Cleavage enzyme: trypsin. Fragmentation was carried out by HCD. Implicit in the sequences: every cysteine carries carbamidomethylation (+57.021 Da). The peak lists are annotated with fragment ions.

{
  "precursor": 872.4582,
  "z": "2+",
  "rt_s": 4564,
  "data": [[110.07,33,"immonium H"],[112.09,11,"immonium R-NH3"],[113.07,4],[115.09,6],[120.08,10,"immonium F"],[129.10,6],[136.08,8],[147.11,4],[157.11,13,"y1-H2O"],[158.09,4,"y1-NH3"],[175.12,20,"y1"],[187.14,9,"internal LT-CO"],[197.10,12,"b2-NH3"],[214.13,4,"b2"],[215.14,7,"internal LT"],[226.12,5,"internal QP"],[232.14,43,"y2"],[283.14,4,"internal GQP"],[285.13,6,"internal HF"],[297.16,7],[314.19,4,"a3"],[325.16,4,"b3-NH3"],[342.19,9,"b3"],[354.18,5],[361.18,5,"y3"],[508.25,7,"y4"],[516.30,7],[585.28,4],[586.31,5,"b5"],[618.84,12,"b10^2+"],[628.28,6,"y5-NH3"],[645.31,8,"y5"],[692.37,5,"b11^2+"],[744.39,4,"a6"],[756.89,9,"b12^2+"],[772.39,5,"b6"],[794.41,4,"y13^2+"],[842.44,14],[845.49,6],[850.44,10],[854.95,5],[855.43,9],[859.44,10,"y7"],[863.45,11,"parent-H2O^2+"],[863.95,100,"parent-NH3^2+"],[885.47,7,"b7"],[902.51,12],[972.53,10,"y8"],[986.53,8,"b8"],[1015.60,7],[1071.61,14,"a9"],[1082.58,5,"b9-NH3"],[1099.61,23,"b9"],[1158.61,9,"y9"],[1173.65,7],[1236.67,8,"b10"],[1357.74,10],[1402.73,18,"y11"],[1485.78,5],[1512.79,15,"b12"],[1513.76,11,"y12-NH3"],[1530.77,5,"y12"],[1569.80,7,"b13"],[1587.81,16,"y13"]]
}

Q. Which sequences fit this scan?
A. RGQPFWLTLHFEGR 99%